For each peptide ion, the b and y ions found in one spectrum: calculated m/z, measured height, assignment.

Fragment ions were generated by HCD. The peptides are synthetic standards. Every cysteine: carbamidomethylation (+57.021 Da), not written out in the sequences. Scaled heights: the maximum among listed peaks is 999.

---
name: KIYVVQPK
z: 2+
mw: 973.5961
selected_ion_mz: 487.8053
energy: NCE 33
productMz: [147.113,242.186,244.166,372.224,405.250,471.293,504.318,570.361,603.386,731.445,733.424,846.508]
RelativeIntensity: [151,113,981,132,38,245,57,226,75,38,999,283]
assignment: ["y1","b2","y2","y3","b3","y4","b4","y5","b5","b6","y6","y7"]

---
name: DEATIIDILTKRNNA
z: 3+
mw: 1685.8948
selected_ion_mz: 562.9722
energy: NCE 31
productMz: [245.077,316.114,408.738,417.162,465.280,474.242,522.793,579.336,602.337,635.878,686.401,703.385,721.920,799.431,816.469,929.553,1044.580,1157.664]
RelativeIntensity: [759,110,20,60,140,60,130,509,100,460,679,210,999,30,170,80,150,80]
assignment: ["b2","b3","y7(2+)","b4","y8(2+)","y4","y9(2+)","y10(2+)","y5","y11(2+)","y12(2+)","y6","y13(2+)","b14(2+)","y7","y8","y9","y10"]

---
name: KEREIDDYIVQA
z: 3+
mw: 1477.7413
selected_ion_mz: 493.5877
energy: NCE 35
productMz: [218.114,317.182,386.203,414.246,443.717,525.249,543.289,581.791,631.325,656.373,771.400,886.427,1049.490,1162.574]
RelativeIntensity: [180,20,60,20,390,999,30,420,40,40,60,150,290,70]
assignment: ["y2","y3","b6(2+)","b3","b7(2+)","b8(2+)","b4","b9(2+)","b10(2+)","b5","b6","b7","b8","b9"]

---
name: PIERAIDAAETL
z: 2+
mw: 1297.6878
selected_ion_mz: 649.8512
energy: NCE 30
productMz: [132.102,211.144,233.150,340.187,340.708,362.192,398.222,433.740,469.259,496.288,533.780,567.325,584.304,680.409,795.436,866.473,937.510,1066.553,1088.558,1167.600,1201.642]
RelativeIntensity: [230,70,999,20,20,40,170,440,380,40,539,50,260,170,360,340,609,879,50,70,10]
assignment: ["y1","b2","y2","b3","b6(2+)","y3","b7(2+)","b8(2+)","b9(2+)","b4","b10(2+)","b5","b11(2+)","b6","b7","b8","b9","b10","y10","b11","y11"]

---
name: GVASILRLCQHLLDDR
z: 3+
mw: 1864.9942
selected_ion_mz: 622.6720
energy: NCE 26
productMz: [157.097,175.119,228.134,290.146,315.166,384.704,405.173,518.257,618.338,631.341,663.341,674.880,719.883,731.422,768.400,776.425,788.935,819.941,846.448,855.459,1098.609]
RelativeIntensity: [217,130,87,456,43,43,22,152,239,152,87,130,261,43,87,174,478,478,130,999,43]
assignment: ["b2","y1","b3","y2","b4","y6(2+)","y3","y4","b11(2+)","y5","y10(2+)","b12(2+)","y11(2+)","b13(2+)","y6","y12(2+)","b14(2+)","y13(2+)","b15(2+)","y14(2+)","b10"]

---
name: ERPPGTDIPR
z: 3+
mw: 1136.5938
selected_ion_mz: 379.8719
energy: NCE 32
productMz: [136.589,175.119,272.172,286.151,383.204,385.256,500.283,537.278,601.330,658.352,753.353,755.405]
RelativeIntensity: [50,360,999,180,140,420,300,180,70,70,140,10]
assignment: ["y2(2+)","y1","y2","b2","b3","y3","y4","b5","y5","y6","b7","y7"]

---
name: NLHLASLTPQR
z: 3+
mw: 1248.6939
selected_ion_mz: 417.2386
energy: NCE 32
productMz: [175.119,200.619,303.178,365.193,400.230,478.277,501.278,549.314,614.362,636.346,701.394,749.430]
RelativeIntensity: [190,230,120,220,999,120,180,110,20,150,20,30]
assignment: ["y1","y3(2+)","y2","b3","y3","b4","y4","b5","y5","b6","y6","b7"]

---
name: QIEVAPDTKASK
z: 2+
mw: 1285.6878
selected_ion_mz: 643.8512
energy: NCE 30
productMz: [147.113,234.145,242.150,305.182,371.193,373.706,409.224,433.277,458.759,470.261,523.280,534.325,541.298,570.798,579.822,649.352,746.404,817.441,916.510,1045.552,1140.589,1158.636]
RelativeIntensity: [40,60,210,70,170,100,60,40,40,60,150,170,40,30,30,50,999,649,310,569,20,20]
assignment: ["y1","y2","b2","y3","b3","y7(2+)","y8(2+)","y4","y9(2+)","b4","y10(2+)","y5","b5","b11(2+)","y11(2+)","y6","y7","y8","y9","y10","b11","y11"]

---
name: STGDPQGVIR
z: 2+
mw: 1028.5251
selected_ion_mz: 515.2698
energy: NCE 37
productMz: [175.119,189.087,246.108,288.203,335.206,361.135,387.271,444.293,572.352,669.404,784.431,841.453]
RelativeIntensity: [130,300,20,80,340,50,20,230,120,999,30,140]
assignment: ["y1","b2","b3","y2","y6(2+)","b4","y3","y4","y5","y6","y7","y8"]

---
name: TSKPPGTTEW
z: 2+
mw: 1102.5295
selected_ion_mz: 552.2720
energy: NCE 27
productMz: [159.095,189.087,205.097,317.182,334.140,335.182,385.706,414.235,435.187,450.227,458.232,501.748,511.287,568.309,669.357,690.309,770.404,787.362,899.447,915.457,1002.489]
RelativeIntensity: [190,220,909,100,90,10,20,40,40,100,30,20,20,40,150,110,290,839,999,470,160]
assignment: ["W immonium","b2","y1","b3","y2","b7(2+)","b8(2+)","b4","y3","b9(2+)","y8(2+)","y9(2+)","b5","b6","b7","y6","b8","y7","b9","y8","y9"]

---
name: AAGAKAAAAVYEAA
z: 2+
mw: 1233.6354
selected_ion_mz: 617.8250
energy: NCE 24
productMz: [136.074,143.081,161.092,271.140,290.135,342.195,391.730,399.235,453.198,470.272,473.261,537.783,541.309,552.266,573.301,612.346,683.383,782.452,945.515,1074.558]
RelativeIntensity: [500,20,190,20,100,30,230,20,110,30,500,619,60,20,130,70,220,999,220,120]
assignment: ["Y immonium","b2","y2","b4","y3","b9(2+)","b10(2+)","b5","y4","b6","b11(2+)","b12(2+)","b7","y5","b13(2+)","b8","b9","b10","b11","b12"]

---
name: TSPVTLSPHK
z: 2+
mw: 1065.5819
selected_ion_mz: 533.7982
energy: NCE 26
productMz: [147.113,189.087,381.224,385.208,439.758,468.257,483.274,581.341,682.388,781.457,878.509]
RelativeIntensity: [20,80,30,20,999,50,50,40,180,40,160]
assignment: ["y1","b2","y3","b4","y8(2+)","y4","y9(2+)","y5","y6","y7","y8"]

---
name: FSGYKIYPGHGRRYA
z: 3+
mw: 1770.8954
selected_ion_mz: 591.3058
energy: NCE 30
productMz: [235.108,292.129,455.193,457.241,507.258,538.773,583.287,595.315,659.362,696.372,740.894,769.405,812.921]
RelativeIntensity: [168,126,42,158,32,494,42,999,852,32,231,799,368]
assignment: ["b2","b3","b4","y8(2+)","b9(2+)","y9(2+)","b5","y10(2+)","y11(2+)","b6","y12(2+)","y13(2+)","y14(2+)"]